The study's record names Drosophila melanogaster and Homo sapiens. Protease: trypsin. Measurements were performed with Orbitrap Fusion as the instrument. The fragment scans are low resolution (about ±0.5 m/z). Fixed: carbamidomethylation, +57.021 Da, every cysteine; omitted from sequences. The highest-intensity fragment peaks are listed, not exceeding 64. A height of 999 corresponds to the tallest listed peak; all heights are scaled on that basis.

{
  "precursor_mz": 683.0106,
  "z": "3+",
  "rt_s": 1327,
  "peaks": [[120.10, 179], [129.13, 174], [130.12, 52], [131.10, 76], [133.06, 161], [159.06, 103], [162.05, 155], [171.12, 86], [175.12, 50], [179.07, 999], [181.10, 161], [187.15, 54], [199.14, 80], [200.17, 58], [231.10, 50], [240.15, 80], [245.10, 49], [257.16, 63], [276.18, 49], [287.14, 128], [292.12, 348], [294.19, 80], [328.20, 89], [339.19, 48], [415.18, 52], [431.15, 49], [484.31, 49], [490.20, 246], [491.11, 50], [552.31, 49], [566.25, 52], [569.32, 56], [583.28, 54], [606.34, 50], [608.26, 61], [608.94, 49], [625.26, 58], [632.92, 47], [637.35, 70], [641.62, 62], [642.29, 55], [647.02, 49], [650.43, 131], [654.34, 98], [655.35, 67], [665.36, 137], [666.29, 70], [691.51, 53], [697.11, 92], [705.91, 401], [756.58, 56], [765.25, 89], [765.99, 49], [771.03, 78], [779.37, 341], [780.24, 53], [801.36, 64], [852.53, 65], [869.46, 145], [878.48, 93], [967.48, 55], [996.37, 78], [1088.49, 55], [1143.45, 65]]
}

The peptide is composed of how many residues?
Residues: 18.

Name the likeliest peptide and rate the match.
SAQKPLKVDDEAQFPTLC [0.99]

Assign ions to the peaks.
120.10 immonium F | 131.10 a2 | 159.06 b2 | 162.05 y1-NH3 | 179.07 y1 | 199.14 b4-H2O²⁺ | 287.14 b3 | 292.12 y2 | 415.18 b4 | 490.20 y4 | 491.11 y4 iso1 | 606.34 b11²⁺ | 625.26 b6 | 637.35 y5 | 654.34 y17³⁺ | 697.11 b13-H2O²⁺ | 705.91 b13²⁺ | 765.25 y6 | 779.37 b14²⁺ | 852.53 b8 | 869.46 b16-H2O²⁺ | 878.48 b16²⁺ | 967.48 b9

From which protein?
FI06040p (CG11844-RB, B5RIY3, Drosophila melanogaster), residues 434 to 451 (not unique: other genes encoding it, 2).

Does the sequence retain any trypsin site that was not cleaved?
1, on the C-terminal side of K7.

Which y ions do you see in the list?
y1, y2, y4, y5, y6 and y17.

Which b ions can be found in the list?
b2, b3, b4, b6, b8, b9, b11, b13, b14 and b16.